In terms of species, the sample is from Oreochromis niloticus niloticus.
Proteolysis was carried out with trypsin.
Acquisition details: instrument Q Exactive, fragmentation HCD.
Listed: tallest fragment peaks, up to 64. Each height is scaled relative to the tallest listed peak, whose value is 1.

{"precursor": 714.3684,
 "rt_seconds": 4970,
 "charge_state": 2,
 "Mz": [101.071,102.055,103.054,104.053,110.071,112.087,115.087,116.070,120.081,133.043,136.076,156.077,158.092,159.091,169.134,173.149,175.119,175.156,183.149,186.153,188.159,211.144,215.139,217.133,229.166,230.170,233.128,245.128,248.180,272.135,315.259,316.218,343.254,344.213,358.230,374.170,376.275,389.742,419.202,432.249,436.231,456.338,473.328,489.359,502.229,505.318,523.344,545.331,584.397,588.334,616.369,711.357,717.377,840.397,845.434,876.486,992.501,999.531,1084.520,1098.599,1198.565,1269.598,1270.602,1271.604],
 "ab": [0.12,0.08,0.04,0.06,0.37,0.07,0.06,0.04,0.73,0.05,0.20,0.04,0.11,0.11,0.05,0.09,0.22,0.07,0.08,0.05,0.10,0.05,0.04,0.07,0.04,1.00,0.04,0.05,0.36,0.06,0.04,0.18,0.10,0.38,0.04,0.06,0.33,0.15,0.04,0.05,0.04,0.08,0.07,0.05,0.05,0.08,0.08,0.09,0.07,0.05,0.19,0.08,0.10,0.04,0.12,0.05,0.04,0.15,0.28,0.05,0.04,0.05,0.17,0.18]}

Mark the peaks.
175.119 -> y1 +R, 436.231 -> y4 +FGG, 711.357 -> y6 +QF, 840.397 -> y7 +E, 1084.520 -> y9 +PF, 344.213 -> b1 +(+229.16)-N, 588.334 -> b3 +PF, 717.377 -> b4 +E, 845.434 -> b5 +Q, 992.501 -> b6 +F, 158.092 -> y1-NH3, 272.135 -> y3-NH3, 419.202 -> y4-NH3, 316.218 -> a1, 374.170 -> int. PFE, 502.229 -> int. PFEQ, 101.071 -> imm Q, 102.055 -> imm E, 112.087 -> imm R-NH3, 120.081 -> imm F, 230.170 -> whole tag

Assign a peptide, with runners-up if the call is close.
(+229.16)-NPFEQFFGGR, 99%

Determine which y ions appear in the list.
y1, y4, y6, y7 and y9.

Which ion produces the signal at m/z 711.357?
m/z 711.357: y6, the last 6 residues (QFFGGR), charge 1+.

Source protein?
DnaJ heat shock protein family (Hsp40) member B1b (dnajb1b, A0A669EYR2), residues 107 to 116.

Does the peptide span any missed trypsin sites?
No missed sites.